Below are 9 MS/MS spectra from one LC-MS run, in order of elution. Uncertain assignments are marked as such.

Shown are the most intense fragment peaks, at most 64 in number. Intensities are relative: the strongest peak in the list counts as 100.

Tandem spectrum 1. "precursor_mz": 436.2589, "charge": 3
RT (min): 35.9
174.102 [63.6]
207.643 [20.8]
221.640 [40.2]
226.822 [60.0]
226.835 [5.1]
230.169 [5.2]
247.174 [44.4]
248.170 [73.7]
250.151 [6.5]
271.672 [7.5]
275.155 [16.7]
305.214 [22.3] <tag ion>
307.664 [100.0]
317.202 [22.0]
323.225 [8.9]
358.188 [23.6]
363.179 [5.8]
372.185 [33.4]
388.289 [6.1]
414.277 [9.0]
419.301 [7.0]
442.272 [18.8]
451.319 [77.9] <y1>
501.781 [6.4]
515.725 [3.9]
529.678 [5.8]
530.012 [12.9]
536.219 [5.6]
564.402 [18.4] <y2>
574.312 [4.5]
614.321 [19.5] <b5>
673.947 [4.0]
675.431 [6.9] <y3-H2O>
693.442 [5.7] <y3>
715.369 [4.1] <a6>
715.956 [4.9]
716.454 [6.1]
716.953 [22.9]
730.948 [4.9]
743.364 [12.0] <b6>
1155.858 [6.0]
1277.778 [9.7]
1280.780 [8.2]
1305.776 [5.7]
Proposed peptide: [Acetyl]-M[Oxidation]TPLLELK[TMTpro]
Probability correct: 90%
Modifications: acetylation on the N-terminus, oxidation on M1 and a TMTpro tag on K8
Formula: C53[13C]7H104N10[15N]2O17S
Mass error: +0.8 ppm
Bonds covered: 3 of 7

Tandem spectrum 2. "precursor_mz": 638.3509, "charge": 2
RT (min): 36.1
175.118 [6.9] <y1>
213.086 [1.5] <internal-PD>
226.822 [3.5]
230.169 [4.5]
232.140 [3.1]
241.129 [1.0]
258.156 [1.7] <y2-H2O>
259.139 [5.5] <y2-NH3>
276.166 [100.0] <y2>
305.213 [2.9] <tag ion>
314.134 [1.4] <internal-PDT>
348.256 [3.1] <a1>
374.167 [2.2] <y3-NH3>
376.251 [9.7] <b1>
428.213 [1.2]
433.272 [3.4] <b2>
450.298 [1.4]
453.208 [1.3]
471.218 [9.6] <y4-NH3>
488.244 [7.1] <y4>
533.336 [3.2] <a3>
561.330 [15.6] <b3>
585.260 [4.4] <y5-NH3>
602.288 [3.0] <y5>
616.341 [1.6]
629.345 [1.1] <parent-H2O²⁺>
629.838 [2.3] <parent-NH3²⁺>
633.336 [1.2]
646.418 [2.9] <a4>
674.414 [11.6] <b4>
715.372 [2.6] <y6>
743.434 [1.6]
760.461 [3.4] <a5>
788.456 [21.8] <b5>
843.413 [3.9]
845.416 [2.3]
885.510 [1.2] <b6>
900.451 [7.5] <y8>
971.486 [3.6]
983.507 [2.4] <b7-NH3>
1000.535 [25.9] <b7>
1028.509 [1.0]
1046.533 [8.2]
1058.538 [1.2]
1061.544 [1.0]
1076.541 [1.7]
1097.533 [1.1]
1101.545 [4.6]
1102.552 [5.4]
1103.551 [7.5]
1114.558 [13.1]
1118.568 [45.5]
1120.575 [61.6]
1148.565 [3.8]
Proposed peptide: [TMTpro]-AGQLNPDTR
Probability correct: 50%
Could also be: [TMTpro]-AGQINPDTR - 50%
I/L variants: identical fragment masses.

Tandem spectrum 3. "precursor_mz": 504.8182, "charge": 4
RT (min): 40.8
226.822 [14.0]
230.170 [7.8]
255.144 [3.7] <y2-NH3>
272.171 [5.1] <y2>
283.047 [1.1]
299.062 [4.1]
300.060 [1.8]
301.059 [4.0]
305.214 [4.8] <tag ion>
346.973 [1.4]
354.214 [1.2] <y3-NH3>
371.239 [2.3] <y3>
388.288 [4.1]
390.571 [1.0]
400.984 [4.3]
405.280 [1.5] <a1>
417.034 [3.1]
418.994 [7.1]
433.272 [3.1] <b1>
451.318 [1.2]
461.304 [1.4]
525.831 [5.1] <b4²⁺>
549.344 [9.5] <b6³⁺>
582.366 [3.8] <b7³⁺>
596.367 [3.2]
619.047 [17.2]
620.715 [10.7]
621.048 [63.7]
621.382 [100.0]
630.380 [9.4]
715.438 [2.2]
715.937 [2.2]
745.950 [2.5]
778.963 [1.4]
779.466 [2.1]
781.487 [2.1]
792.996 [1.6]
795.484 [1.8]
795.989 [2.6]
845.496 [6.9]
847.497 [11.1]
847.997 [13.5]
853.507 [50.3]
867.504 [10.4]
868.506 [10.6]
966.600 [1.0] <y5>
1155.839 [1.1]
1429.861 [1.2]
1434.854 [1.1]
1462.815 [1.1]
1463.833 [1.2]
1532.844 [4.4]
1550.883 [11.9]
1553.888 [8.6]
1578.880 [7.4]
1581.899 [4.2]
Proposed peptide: [TMTpro]-QANK[TMTpro]YK[TMTpro]VPR
Probability correct: 90%
Modifications: a TMTpro tag on the N-terminus, a TMTpro tag on K4 and a TMTpro tag on K6
Formula: C73[13C]21H157N19[15N]6O22
Mass error: -1.2 ppm
Bonds covered: 4 of 8

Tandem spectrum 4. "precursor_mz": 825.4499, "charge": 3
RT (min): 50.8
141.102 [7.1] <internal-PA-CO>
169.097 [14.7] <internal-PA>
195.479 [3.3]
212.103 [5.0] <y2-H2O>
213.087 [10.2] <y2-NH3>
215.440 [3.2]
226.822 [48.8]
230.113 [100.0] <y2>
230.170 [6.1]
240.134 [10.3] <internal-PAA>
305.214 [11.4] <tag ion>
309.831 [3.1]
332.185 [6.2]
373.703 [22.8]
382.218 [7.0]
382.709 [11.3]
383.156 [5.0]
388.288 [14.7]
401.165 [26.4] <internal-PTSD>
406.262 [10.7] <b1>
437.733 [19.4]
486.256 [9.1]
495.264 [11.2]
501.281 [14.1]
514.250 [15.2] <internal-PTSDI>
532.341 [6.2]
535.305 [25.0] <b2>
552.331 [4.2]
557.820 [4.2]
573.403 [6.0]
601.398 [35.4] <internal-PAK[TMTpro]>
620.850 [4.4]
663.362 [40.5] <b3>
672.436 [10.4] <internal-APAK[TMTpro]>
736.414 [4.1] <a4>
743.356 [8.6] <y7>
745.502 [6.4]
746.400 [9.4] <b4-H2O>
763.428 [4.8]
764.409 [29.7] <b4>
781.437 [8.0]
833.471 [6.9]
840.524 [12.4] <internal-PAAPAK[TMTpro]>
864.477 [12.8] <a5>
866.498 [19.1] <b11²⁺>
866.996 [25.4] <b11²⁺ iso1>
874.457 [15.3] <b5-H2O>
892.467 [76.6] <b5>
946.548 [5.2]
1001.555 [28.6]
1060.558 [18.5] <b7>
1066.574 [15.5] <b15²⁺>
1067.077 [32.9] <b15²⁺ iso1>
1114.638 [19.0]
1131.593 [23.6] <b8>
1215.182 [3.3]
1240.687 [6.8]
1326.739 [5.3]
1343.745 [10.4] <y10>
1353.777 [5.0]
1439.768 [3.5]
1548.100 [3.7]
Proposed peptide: [TMTpro]-TEQTQPAAPAK[TMTpro]PTSDIPN
Probability correct: 99%
Modifications: a TMTpro tag on the N-terminus and a TMTpro tag on K11
Formula: C95[13C]14H178N24[15N]4O36
Mass error: -1.2 ppm
Bonds covered: 10 of 17

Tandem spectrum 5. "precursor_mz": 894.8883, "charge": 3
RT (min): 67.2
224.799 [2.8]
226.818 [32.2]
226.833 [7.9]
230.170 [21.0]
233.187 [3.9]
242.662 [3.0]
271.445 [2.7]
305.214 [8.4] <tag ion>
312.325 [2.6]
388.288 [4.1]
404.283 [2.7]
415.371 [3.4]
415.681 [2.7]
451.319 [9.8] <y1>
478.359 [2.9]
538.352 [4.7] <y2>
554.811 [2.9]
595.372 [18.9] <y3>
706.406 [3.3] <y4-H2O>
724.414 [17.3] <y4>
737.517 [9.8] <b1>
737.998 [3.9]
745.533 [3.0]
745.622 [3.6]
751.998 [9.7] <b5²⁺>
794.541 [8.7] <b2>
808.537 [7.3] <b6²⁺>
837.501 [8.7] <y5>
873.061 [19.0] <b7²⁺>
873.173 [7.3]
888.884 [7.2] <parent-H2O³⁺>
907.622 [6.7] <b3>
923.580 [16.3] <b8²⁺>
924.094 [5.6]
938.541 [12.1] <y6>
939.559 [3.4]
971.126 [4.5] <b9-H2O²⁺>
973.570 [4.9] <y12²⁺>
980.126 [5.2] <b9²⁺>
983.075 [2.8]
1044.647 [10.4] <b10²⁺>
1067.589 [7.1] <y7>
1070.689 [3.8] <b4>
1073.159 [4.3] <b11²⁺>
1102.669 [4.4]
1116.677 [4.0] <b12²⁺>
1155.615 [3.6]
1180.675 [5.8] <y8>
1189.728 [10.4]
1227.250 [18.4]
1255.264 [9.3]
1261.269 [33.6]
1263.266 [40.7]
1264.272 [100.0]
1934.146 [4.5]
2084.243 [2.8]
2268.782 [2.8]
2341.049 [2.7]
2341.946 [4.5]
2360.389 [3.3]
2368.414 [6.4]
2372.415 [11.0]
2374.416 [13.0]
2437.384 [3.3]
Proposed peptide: [TMTpro]-K[TMTpro]GIYK[TMTpro]LETIEGSK[TMTpro]
Probability correct: 99%
Modifications: a TMTpro tag on the N-terminus, a TMTpro tag on K1, a TMTpro tag on K5 and a TMTpro tag on K13
Formula: C98[13C]28H212N20[15N]8O33
Mass error: -1.6 ppm
Bonds covered: 12 of 12

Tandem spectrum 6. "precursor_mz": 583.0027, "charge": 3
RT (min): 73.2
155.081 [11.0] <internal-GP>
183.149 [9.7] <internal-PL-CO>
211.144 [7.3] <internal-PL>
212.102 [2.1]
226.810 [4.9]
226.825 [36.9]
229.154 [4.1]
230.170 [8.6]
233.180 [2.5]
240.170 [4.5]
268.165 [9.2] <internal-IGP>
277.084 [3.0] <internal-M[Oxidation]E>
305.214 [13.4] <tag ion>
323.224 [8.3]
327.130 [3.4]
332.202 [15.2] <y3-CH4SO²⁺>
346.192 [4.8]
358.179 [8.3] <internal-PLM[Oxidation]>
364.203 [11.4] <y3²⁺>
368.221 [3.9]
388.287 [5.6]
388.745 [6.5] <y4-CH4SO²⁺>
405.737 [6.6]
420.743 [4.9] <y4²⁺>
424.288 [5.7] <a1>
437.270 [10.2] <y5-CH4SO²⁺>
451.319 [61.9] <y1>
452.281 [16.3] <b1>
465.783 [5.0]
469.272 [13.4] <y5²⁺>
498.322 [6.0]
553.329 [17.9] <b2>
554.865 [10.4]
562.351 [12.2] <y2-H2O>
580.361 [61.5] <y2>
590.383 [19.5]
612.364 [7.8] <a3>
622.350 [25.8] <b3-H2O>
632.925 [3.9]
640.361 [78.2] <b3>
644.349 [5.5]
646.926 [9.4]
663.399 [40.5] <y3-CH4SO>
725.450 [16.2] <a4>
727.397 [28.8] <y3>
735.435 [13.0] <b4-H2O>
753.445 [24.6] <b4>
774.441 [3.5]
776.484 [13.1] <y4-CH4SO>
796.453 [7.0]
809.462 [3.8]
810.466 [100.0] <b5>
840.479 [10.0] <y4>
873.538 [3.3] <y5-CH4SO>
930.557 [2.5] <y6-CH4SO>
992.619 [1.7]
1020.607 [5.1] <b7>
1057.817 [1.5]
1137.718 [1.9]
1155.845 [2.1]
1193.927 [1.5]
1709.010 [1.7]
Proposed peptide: [TMTpro]-FTSIGPLM[Oxidation]EK[TMTpro]
Probability correct: 99%
Modifications: a TMTpro tag on the N-terminus, oxidation on M8 and a TMTpro tag on K10
Formula: C67[13C]14H133N13[15N]4O22S
Mass error: -1.2 ppm
Bonds covered: 9 of 9

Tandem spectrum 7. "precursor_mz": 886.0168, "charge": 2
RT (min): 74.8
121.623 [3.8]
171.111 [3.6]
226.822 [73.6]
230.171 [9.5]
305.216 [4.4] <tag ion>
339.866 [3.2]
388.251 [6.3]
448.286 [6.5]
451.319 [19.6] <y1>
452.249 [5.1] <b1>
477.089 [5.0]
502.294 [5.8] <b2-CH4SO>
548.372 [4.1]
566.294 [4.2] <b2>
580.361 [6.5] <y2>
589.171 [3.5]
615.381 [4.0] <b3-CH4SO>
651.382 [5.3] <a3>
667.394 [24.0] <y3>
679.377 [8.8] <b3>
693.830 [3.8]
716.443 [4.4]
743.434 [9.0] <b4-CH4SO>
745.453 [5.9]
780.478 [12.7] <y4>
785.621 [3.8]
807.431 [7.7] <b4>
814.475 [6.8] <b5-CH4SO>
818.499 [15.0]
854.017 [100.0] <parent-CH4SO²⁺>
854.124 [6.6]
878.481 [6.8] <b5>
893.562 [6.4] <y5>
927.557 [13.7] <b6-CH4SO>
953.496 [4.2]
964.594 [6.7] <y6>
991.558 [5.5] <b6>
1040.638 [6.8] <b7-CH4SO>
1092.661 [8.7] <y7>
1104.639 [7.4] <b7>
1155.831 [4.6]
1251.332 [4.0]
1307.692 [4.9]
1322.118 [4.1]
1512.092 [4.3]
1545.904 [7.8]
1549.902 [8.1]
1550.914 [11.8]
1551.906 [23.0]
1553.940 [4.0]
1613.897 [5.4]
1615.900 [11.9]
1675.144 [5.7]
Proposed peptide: [TMTpro]-M[Oxidation]NIQALLSEK[TMTpro]
Probability correct: 99%
Modifications: a TMTpro tag on the N-terminus, oxidation on M1 and a TMTpro tag on K10
Formula: C65[13C]14H137N15[15N]4O23S
Mass error: -0.9 ppm
Bonds covered: 9 of 9

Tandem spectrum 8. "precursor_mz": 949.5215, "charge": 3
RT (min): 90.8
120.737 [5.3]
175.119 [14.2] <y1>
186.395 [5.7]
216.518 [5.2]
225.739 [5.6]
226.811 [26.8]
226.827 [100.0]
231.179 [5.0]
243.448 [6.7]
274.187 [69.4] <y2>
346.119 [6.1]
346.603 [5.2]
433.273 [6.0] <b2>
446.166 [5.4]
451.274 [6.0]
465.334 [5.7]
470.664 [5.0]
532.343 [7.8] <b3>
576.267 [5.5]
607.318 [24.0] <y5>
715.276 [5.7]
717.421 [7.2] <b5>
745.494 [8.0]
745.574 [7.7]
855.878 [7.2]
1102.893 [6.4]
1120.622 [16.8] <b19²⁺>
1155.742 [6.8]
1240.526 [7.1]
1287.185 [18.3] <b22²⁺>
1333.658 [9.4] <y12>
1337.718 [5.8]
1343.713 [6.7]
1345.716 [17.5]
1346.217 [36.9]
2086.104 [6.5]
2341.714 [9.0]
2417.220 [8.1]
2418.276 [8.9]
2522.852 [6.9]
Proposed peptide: [TMTpro]-GAVQGIAELITRPGLMNVDFADVR
Probability correct: 90%
Modifications: a TMTpro tag on the N-terminus
Formula: C119[13C]7H209N33[15N]2O37S
Mass error: -0.6 ppm
Bonds covered: 7 of 23

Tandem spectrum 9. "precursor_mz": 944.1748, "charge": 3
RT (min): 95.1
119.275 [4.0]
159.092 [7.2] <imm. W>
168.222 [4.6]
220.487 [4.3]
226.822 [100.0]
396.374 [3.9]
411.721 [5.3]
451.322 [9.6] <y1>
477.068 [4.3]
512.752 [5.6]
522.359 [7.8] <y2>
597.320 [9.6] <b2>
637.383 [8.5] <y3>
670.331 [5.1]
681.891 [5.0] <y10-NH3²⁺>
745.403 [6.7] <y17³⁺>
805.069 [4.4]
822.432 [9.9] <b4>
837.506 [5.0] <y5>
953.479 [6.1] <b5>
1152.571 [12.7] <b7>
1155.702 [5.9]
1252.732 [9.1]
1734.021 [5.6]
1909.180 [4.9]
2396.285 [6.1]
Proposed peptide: [TMTpro]-EYPQMAQWLQPVFASLDAK[TMTpro]
Probability correct: 90%
Modifications: a TMTpro tag on the N-terminus and a TMTpro tag on K19
Formula: C119[13C]14H202N26[15N]4O35S
Mass error: +0.2 ppm
Bonds covered: 8 of 18

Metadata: The sample was digested using trypsin. MS instrument: Orbitrap Fusion Lumos.